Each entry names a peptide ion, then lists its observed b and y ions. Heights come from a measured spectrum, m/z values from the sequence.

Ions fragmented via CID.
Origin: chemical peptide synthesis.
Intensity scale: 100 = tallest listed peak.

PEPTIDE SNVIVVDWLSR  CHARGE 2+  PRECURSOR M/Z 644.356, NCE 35
-----
202.082 [14.0] (b2)
262.151 [26.0] (y2)
301.151 [40.0] (b3)
375.235 [10.0] (y3)
414.235 [30.0] (b4)
494.285 [2.0] (y8^2)
513.303 [49.0] (b5)
543.819 [6.0] (y9^2)
561.314 [19.0] (y4)
600.840 [6.0] (y10^2)
612.372 [31.0] (b6)
676.341 [48.0] (y5)
727.398 [10.0] (b7)
775.410 [90.0] (y6)
874.478 [100.0] (y7)
913.478 [10.0] (b8)
987.562 [58.0] (y8)
1026.562 [36.0] (b9)
1086.631 [11.0] (y9)
1113.594 [9.0] (b10)
-----

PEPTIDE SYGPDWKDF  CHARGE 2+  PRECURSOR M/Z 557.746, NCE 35
-----
166.086 [4.0] (y1)
251.103 [25.0] (b2)
281.113 [7.0] (y2)
298.147 [1.0] (y4^2)
308.124 [10.0] (b3)
404.187 [9.0] (y6^2)
409.208 [14.0] (y3)
432.698 [55.0] (y7^2)
475.206 [11.0] (b8^2)
514.230 [8.0] (y8^2)
520.204 [11.0] (b5)
595.287 [15.0] (y4)
706.283 [6.0] (b6)
710.314 [3.0] (y5)
807.367 [24.0] (y6)
834.378 [7.0] (b7)
864.389 [100.0] (y7)
949.405 [17.0] (b8)
-----

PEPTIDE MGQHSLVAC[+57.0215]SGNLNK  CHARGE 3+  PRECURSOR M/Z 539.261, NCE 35
-----
244.645 [3.5] (y4^2)
261.156 [14.0] (y2)
317.128 [10.5] (b3)
327.655 [5.3] (b6^2)
374.240 [24.6] (y3)
377.189 [29.8] (b7^2)
396.687 [63.1] (y7^2)
412.708 [33.3] (b8^2)
432.206 [77.2] (y8^2)
454.187 [12.3] (b4)
481.740 [28.1] (y9^2)
488.283 [10.5] (y4)
492.723 [64.9] (b9^2)
545.304 [22.8] (y5)
564.750 [5.3] (b11^2)
581.798 [1.8] (y11^2)
621.771 [19.3] (b12^2)
632.336 [100.0] (y6)
654.303 [22.8] (b6)
678.313 [40.4] (b13^2)
714.357 [3.5] (y13^2)
735.335 [59.7] (b14^2)
742.867 [14.0] (y14^2)
753.371 [57.9] (b7)
792.367 [66.7] (y7)
824.408 [35.1] (b8)
863.404 [52.6] (y8)
962.472 [3.5] (y9)
984.439 [5.3] (b9)
-----

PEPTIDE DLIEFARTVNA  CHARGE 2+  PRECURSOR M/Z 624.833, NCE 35
-----
204.098 [19.0] (y2)
229.118 [8.0] (b2)
303.166 [3.0] (y3)
342.202 [10.0] (b3)
389.714 [1.0] (y7^2)
404.214 [5.0] (y4)
423.229 [1.0] (b7^2)
454.235 [1.0] (y8^2)
471.245 [13.0] (b4)
473.753 [3.0] (b8^2)
510.777 [20.0] (y9^2)
523.287 [21.0] (b9^2)
560.315 [19.0] (y5)
567.319 [3.0] (y10^2)
580.309 [36.0] (b10^2)
631.352 [10.0] (y6)
689.350 [14.0] (b6)
778.421 [22.0] (y7)
845.452 [15.0] (b7)
907.463 [26.0] (y8)
946.499 [12.0] (b8)
1020.547 [4.0] (y9)
1045.568 [100.0] (b9)
-----

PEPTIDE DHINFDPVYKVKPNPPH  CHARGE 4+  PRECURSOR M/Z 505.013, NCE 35
-----
156.077 [1.0] (y1)
253.093 [5.0] (b2)
350.182 [2.0] (y3)
360.538 [3.0] (y9^3)
366.177 [3.0] (b3)
394.724 [1.0] (y7^2)
420.188 [4.0] (b7^2)
425.912 [100.0] (y11^3)
458.772 [2.0] (y8^2)
464.225 [1.0] (y4)
480.220 [2.0] (b4)
486.258 [11.0] (b12^3)
540.303 [16.0] (y9^2)
551.254 [8.0] (b9^2)
561.278 [2.0] (y5)
588.986 [11.0] (y15^3)
589.838 [8.0] (y10^2)
615.301 [1.0] (b10^2)
621.325 [2.0] (b16^3)
627.289 [4.0] (b5)
638.364 [18.0] (y11^2)
695.878 [3.0] (y12^2)
742.315 [15.0] (b6)
769.412 [3.0] (y13^2)
826.433 [1.0] (y14^2)
-----

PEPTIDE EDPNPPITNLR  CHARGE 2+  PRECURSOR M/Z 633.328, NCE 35
-----
402.246 [2.0] (y3)
405.745 [25.0] (y7^2)
456.173 [7.0] (b4)
503.294 [11.0] (y4)
511.293 [100.0] (y9^2)
616.378 [4.0] (y5)
713.430 [6.0] (y6)
763.362 [1.0] (b7)
810.483 [39.0] (y7)
924.526 [1.0] (y8)
-----

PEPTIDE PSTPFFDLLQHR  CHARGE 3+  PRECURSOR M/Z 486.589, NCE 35
-----
156.593 [3.4] (y2^2)
175.119 [4.5] (y1)
185.092 [6.7] (b2)
277.164 [3.4] (y4^2)
286.140 [4.5] (b3)
312.178 [12.4] (y2)
333.706 [29.2] (y5^2)
391.219 [7.9] (y6^2)
440.236 [40.5] (y3)
464.754 [12.4] (y7^2)
530.261 [11.2] (b5)
538.288 [10.1] (y8^2)
553.320 [27.0] (y4)
586.814 [100.0] (y9^2)
637.338 [86.5] (y10^2)
642.325 [9.0] (b11^2)
666.405 [7.9] (y5)
677.329 [4.5] (b6)
680.854 [51.7] (y11^2)
781.432 [7.9] (y6)
792.356 [25.9] (b7)
905.440 [10.1] (b8)
928.500 [4.5] (y7)
-----

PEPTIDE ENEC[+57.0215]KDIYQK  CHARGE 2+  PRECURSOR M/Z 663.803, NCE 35
-----
244.093 [8.6] (b2)
275.171 [22.6] (y2)
373.135 [12.9] (b3)
388.648 [2.1] (b6^2)
438.235 [100.0] (y3)
445.190 [1.1] (b7^2)
477.739 [34.4] (y7^2)
526.721 [4.3] (b8^2)
533.166 [46.2] (b4)
542.261 [20.4] (y8^2)
551.319 [96.8] (y4)
590.751 [25.8] (b9^2)
599.282 [94.6] (y9^2)
666.346 [3.2] (y5)
776.288 [64.5] (b6)
794.441 [30.1] (y6)
889.372 [48.4] (b7)
954.471 [51.6] (y7)
1052.435 [34.4] (b8)
1083.514 [17.2] (y8)
1180.494 [36.5] (b9)
1197.557 [2.1] (y9)
-----

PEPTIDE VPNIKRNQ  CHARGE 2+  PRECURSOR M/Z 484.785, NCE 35
-----
197.128 [2.0] (b2)
261.119 [2.0] (y2)
311.171 [3.0] (b3)
386.725 [19.0] (y6^2)
411.751 [3.0] (b7^2)
417.220 [7.0] (y3)
424.255 [6.0] (b4)
435.251 [100.0] (y7^2)
545.315 [15.0] (y4)
552.350 [3.0] (b5)
658.399 [8.0] (y5)
708.452 [2.0] (b6)
772.442 [10.0] (y6)
822.494 [2.0] (b7)
869.495 [1.0] (y7)
-----

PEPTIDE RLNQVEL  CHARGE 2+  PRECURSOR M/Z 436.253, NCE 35
-----
132.102 [15.0] (y1)
256.651 [1.0] (b4^2)
261.145 [21.0] (y2)
270.192 [2.0] (b2)
306.185 [13.0] (b5^2)
360.213 [7.0] (y3)
370.706 [57.0] (b6^2)
384.235 [3.0] (b3)
488.271 [4.0] (y4)
512.294 [13.0] (b4)
602.314 [2.0] (y5)
611.362 [64.0] (b5)
740.405 [100.0] (b6)
-----

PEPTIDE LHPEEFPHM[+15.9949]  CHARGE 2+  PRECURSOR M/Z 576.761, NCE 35
-----
166.053 [3.0] (y1)
251.150 [54.0] (b2)
400.165 [4.0] (y3)
451.689 [5.0] (y7^2)
477.246 [2.0] (b4)
494.238 [4.0] (b8^2)
520.219 [8.0] (y8^2)
547.233 [3.0] (y4)
606.288 [2.0] (b5)
676.276 [1.0] (y5)
753.357 [2.0] (b6)
902.371 [100.0] (y7)
987.468 [2.0] (b8)
-----